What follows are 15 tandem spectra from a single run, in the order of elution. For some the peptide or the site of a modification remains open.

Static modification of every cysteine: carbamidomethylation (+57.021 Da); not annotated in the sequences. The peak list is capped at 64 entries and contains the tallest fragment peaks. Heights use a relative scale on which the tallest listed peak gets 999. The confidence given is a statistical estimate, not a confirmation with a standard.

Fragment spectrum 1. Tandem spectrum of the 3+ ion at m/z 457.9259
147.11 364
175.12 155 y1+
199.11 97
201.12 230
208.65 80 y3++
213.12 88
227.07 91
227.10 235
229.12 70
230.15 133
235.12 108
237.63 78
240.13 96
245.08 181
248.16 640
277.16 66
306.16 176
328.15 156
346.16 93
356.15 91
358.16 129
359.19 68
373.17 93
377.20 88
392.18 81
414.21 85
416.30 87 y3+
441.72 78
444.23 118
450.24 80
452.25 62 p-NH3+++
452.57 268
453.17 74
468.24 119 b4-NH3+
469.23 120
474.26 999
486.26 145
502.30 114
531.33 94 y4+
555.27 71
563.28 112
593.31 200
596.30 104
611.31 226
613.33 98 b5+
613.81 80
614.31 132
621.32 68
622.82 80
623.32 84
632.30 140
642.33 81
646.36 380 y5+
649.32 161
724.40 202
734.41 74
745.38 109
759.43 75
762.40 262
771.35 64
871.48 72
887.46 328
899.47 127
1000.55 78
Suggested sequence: KLENQIDDLKR
Match confidence: 0.90
Further peaks fit a co-eluting peptide: KEDIYIHPETK (3+, m/z 458.24): y1+ 147.11, y2+ 248.16, b3+ 373.17, y3+ 377.20, y4+ 474.26, b4+ 486.26, y5+ 611.31, y6+ 724.40, b6+ 762.40, y7+ 887.46, b7+ 899.47, y8+ 1000.55

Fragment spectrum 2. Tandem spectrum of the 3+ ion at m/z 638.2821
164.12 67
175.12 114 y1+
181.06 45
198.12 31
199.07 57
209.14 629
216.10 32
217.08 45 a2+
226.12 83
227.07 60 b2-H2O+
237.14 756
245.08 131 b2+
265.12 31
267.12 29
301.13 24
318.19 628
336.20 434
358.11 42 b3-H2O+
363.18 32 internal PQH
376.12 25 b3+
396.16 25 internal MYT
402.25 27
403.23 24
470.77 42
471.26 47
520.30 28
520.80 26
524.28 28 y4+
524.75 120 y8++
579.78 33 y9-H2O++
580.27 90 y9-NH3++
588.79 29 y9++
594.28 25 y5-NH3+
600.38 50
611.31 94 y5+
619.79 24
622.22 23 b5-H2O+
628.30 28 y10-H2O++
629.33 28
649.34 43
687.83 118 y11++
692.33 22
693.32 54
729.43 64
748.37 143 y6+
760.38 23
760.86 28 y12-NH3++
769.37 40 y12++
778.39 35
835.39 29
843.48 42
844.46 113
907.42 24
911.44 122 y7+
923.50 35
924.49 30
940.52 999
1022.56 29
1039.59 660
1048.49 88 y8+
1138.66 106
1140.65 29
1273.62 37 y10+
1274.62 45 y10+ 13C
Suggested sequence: EDMYTPQHYHSYVSR
Match confidence: 0.99

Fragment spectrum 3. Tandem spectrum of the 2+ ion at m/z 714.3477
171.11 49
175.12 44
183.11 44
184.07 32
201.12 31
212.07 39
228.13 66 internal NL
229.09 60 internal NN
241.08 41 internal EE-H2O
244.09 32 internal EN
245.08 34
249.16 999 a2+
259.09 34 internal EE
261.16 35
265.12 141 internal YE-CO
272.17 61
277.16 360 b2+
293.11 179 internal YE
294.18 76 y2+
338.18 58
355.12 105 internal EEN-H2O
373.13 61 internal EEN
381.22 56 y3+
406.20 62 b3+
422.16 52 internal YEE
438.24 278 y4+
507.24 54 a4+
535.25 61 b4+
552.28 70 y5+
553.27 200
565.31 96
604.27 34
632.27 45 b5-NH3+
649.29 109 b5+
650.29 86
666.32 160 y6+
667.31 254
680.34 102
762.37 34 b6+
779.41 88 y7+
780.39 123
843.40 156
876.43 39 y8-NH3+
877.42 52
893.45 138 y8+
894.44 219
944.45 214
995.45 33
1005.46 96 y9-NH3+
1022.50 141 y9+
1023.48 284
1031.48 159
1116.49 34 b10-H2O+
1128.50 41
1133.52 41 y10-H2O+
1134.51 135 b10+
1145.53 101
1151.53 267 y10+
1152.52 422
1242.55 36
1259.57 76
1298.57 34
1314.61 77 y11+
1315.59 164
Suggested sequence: IYEENLNNGSFK
Match confidence: 0.99

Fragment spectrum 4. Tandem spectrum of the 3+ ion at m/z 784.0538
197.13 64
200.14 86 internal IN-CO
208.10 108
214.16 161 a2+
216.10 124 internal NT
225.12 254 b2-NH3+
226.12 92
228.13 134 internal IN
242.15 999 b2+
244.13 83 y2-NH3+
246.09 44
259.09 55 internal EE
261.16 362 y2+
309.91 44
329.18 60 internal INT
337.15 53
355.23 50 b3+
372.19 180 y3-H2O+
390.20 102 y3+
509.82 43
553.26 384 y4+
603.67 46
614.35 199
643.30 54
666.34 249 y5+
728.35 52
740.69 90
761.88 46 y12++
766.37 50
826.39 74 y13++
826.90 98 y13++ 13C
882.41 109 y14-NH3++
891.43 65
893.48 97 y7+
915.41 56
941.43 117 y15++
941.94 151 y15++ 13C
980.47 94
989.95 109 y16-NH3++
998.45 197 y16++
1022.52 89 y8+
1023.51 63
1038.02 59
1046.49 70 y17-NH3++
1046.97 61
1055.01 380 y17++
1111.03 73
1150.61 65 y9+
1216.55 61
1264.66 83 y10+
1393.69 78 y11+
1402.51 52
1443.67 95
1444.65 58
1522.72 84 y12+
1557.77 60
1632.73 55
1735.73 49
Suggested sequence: IQINTEEEENKENIIYENK
Match confidence: 0.99

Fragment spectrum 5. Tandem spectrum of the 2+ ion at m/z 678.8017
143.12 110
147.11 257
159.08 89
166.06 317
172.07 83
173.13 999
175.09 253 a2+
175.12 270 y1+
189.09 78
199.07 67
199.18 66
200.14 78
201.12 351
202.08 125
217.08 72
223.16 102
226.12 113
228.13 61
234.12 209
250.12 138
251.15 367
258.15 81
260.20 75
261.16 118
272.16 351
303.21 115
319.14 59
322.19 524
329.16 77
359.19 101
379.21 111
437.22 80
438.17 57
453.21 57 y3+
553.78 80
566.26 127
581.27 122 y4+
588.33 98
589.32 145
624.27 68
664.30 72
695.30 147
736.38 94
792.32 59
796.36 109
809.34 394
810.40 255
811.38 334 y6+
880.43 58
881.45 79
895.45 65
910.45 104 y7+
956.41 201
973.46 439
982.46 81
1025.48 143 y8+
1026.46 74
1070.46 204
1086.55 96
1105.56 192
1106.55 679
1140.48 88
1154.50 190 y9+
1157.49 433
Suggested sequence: AMEDVMVQYDR
Match confidence: 0.90
Further peaks fit a co-eluting peptide: RGNFLFTSESVNEGHPDK (3+, m/z 678.66): y1+ 147.11, y3+ 359.19, b5+ 588.33, y7+ 796.36, y9+ 982.46

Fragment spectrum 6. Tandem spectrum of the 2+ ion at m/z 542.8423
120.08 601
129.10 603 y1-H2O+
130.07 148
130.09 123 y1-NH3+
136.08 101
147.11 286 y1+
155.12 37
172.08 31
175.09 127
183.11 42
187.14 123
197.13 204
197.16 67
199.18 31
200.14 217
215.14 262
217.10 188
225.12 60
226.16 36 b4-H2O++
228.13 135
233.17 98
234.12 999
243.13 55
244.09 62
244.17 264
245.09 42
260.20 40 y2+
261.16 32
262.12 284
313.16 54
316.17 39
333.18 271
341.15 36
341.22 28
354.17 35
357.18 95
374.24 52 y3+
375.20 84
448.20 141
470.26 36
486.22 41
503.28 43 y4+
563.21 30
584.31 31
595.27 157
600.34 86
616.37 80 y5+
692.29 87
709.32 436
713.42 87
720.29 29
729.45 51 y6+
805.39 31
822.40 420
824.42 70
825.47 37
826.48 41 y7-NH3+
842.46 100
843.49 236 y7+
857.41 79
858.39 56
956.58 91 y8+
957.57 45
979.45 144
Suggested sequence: KINILENLK
Match confidence: 0.85
Other possibilities: another sequence or form - 0.15

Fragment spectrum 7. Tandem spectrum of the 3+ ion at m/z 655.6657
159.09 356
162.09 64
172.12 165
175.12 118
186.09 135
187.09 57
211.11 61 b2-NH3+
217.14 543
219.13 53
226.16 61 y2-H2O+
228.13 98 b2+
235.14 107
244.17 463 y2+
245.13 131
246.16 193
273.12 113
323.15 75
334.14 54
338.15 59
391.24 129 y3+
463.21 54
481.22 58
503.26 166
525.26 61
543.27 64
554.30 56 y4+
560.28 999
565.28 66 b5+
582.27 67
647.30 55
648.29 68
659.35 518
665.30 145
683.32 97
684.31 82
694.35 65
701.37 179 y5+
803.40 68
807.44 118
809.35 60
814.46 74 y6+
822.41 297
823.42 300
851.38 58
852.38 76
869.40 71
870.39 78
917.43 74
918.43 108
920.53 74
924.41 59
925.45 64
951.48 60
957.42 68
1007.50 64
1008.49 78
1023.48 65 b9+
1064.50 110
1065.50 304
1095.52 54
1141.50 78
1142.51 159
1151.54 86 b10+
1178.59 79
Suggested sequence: VQEAHLTEDQIFYFPK
Match confidence: 0.90
Further peaks fit a co-eluting peptide: NAHSATTWSGQYVGGAEAR (3+, m/z 654.98): y1+ 175.12, b2+ 186.09, y2+ 246.16, b3+ 323.15, b5+ 481.22, y5+ 503.26, y6+ 560.28, b6+ 582.27, y7+ 659.35, b7+ 683.32, y8+ 822.41, y10+ 1007.50, b11+ 1141.50

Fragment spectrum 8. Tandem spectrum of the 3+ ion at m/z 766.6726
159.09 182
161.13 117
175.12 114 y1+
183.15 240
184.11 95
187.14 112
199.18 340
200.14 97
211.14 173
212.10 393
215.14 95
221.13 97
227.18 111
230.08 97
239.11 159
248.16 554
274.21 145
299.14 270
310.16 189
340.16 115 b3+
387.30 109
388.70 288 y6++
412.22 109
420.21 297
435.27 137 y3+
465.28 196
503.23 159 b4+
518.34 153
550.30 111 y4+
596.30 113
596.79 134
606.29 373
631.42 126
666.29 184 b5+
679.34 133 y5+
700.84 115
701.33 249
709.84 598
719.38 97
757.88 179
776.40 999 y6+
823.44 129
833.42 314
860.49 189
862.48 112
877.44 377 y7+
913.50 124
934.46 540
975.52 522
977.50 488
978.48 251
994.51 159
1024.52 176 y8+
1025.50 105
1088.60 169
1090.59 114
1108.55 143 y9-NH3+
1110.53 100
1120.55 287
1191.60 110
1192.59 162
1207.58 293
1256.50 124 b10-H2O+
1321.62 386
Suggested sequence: TTHYYYNDDTFTPEDLFR
Match confidence: 0.99

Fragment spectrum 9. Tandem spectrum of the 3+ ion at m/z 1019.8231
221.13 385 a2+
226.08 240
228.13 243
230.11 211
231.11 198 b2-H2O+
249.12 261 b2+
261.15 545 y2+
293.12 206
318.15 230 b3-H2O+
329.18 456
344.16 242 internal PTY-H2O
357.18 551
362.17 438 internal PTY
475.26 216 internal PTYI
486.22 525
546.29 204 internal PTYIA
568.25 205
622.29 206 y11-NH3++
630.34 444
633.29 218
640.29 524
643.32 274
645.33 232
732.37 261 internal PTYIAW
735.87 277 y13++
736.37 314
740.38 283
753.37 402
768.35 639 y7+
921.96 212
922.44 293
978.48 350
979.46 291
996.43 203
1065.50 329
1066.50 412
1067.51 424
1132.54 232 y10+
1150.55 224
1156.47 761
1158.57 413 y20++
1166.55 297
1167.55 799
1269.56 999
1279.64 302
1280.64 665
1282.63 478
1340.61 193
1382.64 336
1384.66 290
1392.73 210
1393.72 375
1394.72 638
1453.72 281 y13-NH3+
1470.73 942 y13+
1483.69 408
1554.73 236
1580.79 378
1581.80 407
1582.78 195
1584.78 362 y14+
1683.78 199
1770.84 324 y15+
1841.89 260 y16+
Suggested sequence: FTSNYEPTYIAWNPIQNHIFSSADNK
Match confidence: 0.90

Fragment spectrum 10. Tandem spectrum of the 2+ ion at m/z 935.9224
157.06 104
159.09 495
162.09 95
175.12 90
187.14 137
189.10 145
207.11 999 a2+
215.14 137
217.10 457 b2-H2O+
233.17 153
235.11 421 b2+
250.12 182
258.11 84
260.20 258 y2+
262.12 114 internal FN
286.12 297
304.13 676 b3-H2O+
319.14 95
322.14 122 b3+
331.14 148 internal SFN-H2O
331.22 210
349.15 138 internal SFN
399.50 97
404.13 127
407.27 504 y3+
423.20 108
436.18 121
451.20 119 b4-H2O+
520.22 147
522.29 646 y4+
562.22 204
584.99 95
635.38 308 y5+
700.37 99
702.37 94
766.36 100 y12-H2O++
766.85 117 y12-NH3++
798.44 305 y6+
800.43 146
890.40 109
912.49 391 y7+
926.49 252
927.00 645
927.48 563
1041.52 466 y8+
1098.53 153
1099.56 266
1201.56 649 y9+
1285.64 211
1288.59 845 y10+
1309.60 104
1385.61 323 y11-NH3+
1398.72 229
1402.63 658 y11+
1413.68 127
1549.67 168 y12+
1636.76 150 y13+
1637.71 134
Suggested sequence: FSSFNSCENYLDFLK
Match confidence: 0.99

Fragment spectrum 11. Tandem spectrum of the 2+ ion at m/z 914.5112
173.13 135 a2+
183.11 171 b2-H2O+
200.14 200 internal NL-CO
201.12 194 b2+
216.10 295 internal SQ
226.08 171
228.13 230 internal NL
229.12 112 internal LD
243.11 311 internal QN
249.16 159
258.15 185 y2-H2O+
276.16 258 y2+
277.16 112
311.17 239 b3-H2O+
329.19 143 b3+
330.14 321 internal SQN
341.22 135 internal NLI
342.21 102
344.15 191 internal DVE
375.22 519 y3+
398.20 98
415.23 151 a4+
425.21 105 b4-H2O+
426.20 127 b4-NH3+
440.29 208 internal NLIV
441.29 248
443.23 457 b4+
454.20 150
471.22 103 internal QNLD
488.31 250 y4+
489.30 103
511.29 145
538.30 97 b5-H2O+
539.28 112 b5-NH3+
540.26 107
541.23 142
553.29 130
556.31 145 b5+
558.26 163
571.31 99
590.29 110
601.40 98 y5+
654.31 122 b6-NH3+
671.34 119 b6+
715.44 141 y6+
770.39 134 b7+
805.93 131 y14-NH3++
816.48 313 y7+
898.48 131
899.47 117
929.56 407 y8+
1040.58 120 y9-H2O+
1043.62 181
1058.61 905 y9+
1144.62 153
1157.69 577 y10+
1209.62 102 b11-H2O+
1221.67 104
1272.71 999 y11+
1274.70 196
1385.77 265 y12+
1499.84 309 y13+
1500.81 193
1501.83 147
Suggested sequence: LSQNLDVELTNLIVEK
Match confidence: 0.99

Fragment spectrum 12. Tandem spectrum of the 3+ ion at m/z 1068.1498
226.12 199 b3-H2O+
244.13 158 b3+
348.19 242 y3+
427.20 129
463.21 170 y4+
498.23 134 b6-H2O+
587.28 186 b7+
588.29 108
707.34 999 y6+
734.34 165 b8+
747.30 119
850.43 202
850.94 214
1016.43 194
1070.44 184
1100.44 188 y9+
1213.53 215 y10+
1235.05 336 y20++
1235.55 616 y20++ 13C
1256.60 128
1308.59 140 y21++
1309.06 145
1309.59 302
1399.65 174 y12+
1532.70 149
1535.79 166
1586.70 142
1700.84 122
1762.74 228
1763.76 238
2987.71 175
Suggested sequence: AATSGQAFPQCVFDHWSVLYDDPFDSNK
Match confidence: 0.90

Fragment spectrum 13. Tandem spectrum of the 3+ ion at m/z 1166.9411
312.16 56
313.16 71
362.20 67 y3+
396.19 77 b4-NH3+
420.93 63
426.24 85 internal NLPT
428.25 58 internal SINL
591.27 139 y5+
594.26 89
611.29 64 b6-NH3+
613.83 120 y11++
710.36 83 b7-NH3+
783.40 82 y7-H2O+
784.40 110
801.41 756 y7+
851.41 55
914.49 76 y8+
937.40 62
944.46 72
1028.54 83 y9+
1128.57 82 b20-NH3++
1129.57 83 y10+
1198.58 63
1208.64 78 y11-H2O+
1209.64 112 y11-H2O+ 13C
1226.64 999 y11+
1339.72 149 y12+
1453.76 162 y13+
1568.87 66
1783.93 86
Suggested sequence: QIGNSQVEDIDKYLIESINLPTNLPLNDSQK
Match confidence: 0.90

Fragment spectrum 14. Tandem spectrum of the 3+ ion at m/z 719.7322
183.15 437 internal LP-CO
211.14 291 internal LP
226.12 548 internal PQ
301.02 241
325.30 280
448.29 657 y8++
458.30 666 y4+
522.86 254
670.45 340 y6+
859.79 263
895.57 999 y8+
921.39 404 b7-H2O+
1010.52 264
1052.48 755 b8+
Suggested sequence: ENYFHTFLPIPQVLPLTK
Match confidence: 0.60
Other possibilities: another sequence or form - 0.40

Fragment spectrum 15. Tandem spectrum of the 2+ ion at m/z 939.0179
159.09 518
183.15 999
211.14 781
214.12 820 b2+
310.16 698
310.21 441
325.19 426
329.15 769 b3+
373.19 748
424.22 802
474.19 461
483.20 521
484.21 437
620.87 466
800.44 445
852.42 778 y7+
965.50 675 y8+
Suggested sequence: NVDMLLLLLSNNIYNK
Match confidence: 0.90

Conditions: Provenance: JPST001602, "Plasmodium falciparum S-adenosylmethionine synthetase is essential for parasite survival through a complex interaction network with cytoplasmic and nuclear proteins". Biotin labelling (50 µM); streptavidin bead enrichment; SP3 tryptic digestion; nanoLC on HSS-T3 C18 with a 40-min gradient; Orbitrap Exploris 480 positive-mode DDA Top10; label-free quantification in MaxQuant; three technical replicates. Recorded for this sample: organism: Plasmodium falciparum; strain: NF54; extract: streptavidin pull-down of biotinylated proteins; method: nanoLC-MS/MS Orbitrap Exploris 480 DDA positive mode. Cleaved with trypsin. MS2 fragmentation method: HCD.